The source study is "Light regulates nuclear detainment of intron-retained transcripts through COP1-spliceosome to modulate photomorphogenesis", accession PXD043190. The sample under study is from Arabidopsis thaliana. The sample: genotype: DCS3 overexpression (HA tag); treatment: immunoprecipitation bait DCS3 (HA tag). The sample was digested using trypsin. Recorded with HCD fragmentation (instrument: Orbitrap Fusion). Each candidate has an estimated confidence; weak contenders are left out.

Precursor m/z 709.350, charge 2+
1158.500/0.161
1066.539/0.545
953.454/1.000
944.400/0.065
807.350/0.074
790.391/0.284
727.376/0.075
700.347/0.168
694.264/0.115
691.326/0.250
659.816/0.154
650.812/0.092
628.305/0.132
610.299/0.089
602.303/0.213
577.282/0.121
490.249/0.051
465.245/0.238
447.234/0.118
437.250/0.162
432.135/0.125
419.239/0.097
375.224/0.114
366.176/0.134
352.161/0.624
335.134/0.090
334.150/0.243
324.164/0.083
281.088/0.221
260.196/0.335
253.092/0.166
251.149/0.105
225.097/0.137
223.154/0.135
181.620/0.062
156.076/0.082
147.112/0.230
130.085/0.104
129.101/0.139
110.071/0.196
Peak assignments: y(1) +K at 147.112, y(2) +I at 260.196, y(3) +D at 375.224, y(4) +D at 490.249, y(5) +S at 577.282, y(6) +N at 691.326, y(7) +V at 790.391, y(8) +Y at 953.454, y(9) +I at 1066.539, y(10)(2+) +H at 602.303, y(11)(2+) +N(+0.98) at 659.816, b(3) +VN(+0.98)H at 352.161, b(4) +I at 465.245, b(5) +Y at 628.305, b(6) +V at 727.376, b(10) at 1158.500, y(1)-H2O at 129.101, y(1)-NH3 at 130.085, y(11)-H2O(2+) at 650.812, b(3)-H2O at 334.150, b(3)-NH3 at 335.134, b(4)-H2O at 447.234, b(5)-H2O at 610.299, a(3) at 324.164, a(4) at 437.250, parent-H2O(2+) at 700.347, HI-CO internal at 223.154, N(+0.98)H-CO internal at 225.097, HI internal at 251.149, N(+0.98)H internal at 253.092, N(+0.98)HI internal at 366.176, NSDD internal at 432.135, imm. H at 110.071
Best match: VN(+0.98)HIYVNSDDIK (0.99)
Modified residues: deamidation on N2
Backbone bonds with an ion: 11 of 11
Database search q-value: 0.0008
Order not fixed by the main ion series: none